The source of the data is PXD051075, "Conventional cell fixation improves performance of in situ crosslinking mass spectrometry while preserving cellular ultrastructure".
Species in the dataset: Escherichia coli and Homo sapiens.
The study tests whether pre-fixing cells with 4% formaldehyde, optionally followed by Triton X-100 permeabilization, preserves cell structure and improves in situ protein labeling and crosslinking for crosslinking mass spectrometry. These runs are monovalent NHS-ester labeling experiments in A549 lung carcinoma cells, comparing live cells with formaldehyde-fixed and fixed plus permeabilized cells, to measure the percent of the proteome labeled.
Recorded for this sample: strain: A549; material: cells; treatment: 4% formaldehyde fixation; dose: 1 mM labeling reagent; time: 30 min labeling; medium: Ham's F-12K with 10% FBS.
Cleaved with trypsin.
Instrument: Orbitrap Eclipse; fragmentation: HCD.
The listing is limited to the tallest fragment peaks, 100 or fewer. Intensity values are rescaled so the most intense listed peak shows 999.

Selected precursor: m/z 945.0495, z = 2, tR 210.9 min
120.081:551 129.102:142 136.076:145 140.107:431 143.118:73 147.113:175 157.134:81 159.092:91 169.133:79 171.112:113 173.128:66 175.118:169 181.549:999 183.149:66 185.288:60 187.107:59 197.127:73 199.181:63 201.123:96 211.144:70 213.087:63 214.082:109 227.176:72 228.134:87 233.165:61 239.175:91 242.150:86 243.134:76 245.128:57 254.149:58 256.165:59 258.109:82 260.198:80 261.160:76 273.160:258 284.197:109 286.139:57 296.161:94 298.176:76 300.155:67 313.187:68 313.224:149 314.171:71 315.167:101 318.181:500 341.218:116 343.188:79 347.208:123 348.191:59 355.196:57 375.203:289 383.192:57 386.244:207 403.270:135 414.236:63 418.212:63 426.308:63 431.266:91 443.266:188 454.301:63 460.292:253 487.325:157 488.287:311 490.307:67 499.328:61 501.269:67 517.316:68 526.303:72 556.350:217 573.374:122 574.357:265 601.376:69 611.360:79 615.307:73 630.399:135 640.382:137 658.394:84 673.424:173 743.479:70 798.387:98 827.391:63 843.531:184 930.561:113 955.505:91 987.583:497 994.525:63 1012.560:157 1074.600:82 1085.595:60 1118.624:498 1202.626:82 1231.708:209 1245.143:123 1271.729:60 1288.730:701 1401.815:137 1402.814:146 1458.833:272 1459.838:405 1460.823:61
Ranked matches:
#1 IGFLGLGLMGSGIVSNLLK - 99%
PTMs: none
Formula: C87H149N21O23S
Precursor error: -0.6 ppm
Explained intensity: 53%
Protein's organism: Homo sapiens
Precursor neutral mass: 1888.084 Da
Identified fragments:
147.113: y_1
260.198: y_2
487.325: y_4
574.357: y_5
673.424: y_6
843.531: y_8
930.561: y_9
987.583: y_10
1118.624: y_11
1231.708: y_12
1288.730: y_13
1401.815: y_14
1458.833: y_15
171.112: b_2
318.181: b_3
431.266: b_4
488.287: b_5
601.376: b_6
658.394: b_7
129.102: y_1-H2O
556.350: y_5-H2O
640.382: b_7-H2O
143.118: a_2
403.270: a_4
460.292: a_5
573.374: a_6
630.399: a_7
228.134: int. GLG
284.197: int. LGL
315.167: int. SNL
341.218: int. NLL
375.203: int. GFLG
414.236: int. IVSN
120.081: imm F
1402.814: y_14 iso1
1459.838: y_15 iso1